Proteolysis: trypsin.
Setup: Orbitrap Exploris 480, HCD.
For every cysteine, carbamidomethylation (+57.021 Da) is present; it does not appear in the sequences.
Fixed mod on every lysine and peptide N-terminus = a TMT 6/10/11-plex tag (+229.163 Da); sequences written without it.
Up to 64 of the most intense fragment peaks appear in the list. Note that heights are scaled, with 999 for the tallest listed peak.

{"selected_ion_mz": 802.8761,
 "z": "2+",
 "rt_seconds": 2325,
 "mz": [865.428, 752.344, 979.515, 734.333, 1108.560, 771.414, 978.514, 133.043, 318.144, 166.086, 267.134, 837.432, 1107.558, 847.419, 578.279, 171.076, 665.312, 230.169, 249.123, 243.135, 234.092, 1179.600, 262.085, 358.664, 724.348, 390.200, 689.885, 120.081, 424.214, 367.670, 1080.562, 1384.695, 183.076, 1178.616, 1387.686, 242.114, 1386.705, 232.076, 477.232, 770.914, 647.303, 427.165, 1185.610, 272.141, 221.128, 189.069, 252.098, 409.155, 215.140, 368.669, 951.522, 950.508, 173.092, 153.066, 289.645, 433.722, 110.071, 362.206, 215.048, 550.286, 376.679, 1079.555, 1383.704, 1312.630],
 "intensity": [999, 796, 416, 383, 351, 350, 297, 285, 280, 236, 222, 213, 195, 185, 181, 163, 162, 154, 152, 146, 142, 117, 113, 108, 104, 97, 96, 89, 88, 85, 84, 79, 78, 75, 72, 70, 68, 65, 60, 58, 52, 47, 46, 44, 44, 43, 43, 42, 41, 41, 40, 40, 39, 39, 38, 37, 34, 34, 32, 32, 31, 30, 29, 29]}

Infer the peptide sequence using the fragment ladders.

The precursor at m/z 802.8761, charge 2+, has a neutral mass of 1603.738 Da.

With water plus a proton (19.018) as the starting point, the y ladder from the C-terminus reads:
y1 166.086: +147.068 = F
y2 267.134: +101.048 = T
y3 427.165: +160.031 = C(+57.02)
Subtracting the last y ion from MH+: 1177.58 = a gap that this step does not resolve

b ions, from the N-terminus, starting at a proton (1.007):
b1 390.200: +389.193 = C(+57.02) with the terminal +229.16
b2 477.232: +87.032 = S
b3 578.279: +101.047 = T
b4 665.312: +87.033 = S
b5 752.344: +87.032 = S
b6 865.428: +113.084 = L/I
b7 978.514: +113.086 = L/I
b8 1107.558: +129.044 = E

Given the precursor mass, the b ion at 1107.558 and the y ion at 427.165 break bonds that are 71.03 apart: A

Assigned peptide CSTSSLLEACTF, theoretical mass 1603.742 Da. Caveat: nothing in these steps tells L from I.

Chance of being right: 99%
Peaks accounted for:
120.08	F immonium
133.04	C(cam) immonium
166.09	y1
215.14	LE-28 internal
230.17	intact tag
232.08	AC internal
234.09	CT-28 internal
243.14	LE internal
249.12	y2-18
262.09	CT internal
267.13	y2
362.21	a1
390.20	b1
409.16	y3-18
427.17	y3
477.23	b2
550.29	a3
578.28	b3
647.30	b4-18
665.31	b4
724.35	a5
734.33	b5-18
752.34	b5
837.43	a6
847.42	b6-18
865.43	b6
978.51	b7
1079.56	a8
1107.56	b8